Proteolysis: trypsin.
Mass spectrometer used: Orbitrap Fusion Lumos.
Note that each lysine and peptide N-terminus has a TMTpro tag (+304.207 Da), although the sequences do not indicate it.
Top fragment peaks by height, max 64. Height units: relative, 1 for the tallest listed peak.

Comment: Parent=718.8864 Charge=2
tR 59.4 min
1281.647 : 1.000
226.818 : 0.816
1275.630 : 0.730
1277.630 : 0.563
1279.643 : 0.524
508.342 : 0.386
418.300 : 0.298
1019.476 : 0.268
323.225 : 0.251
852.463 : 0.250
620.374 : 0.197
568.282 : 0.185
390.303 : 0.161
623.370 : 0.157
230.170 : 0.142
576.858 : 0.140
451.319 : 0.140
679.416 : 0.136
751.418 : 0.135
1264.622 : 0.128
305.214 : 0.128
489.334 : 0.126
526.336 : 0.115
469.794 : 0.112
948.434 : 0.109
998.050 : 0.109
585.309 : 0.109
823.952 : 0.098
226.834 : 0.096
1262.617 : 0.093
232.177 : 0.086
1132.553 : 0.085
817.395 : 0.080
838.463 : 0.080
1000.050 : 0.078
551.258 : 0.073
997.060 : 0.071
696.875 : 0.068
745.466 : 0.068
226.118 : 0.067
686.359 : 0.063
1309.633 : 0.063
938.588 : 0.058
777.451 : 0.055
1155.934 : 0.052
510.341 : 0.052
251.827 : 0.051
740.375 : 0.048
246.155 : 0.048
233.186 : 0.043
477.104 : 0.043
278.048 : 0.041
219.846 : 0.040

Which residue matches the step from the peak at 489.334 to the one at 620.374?
The two peaks differ by 131.040; this matches methionine (M), residue mass 131.040.

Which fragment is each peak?
y2 246.155 | cleaved tag 305.214 | a1 390.303 | b1 418.300 | b2 489.334 | y5-NH3 568.282 | y5 585.309 | b3 620.374 | y6 686.359 | b4 751.418 | y7 817.395 | b5 852.463 | y8 948.434 | y9 1019.476

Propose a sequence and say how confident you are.
LAMMTPQNAR [99%]